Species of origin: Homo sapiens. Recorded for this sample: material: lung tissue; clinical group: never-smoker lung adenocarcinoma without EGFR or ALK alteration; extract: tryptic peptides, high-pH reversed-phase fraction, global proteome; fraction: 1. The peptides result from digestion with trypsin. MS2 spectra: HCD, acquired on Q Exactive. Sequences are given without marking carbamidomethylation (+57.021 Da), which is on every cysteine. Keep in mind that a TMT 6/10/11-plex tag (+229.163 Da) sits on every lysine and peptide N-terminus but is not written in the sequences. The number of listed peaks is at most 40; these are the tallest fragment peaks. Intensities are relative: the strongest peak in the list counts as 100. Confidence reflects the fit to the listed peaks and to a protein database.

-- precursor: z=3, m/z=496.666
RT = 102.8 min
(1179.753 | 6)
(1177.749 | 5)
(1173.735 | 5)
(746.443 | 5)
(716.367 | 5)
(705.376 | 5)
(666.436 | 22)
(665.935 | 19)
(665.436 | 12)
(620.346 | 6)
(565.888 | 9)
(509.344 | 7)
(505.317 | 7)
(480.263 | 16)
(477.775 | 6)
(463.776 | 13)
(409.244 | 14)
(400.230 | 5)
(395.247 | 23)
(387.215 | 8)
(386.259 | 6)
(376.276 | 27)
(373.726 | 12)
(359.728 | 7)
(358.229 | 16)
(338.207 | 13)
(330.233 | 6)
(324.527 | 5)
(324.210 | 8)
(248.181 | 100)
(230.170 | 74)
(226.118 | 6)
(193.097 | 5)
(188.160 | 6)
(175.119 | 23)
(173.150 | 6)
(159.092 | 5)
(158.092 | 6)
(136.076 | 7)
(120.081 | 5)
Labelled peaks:
230.170 whole tag
330.233 a_1+
358.229 b_1+
376.276 y_1+
509.344 y_5++
565.888 y_6++
Proposed peptide: QIGINKK [strong]
Chemical formula: C59[13C]12H125N14[15N]3O16; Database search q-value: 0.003; From protein: ESF1 homolog (ESF1, Q9H501); Residues: 678-684; Residues whose order the peaks leave open: G3-K6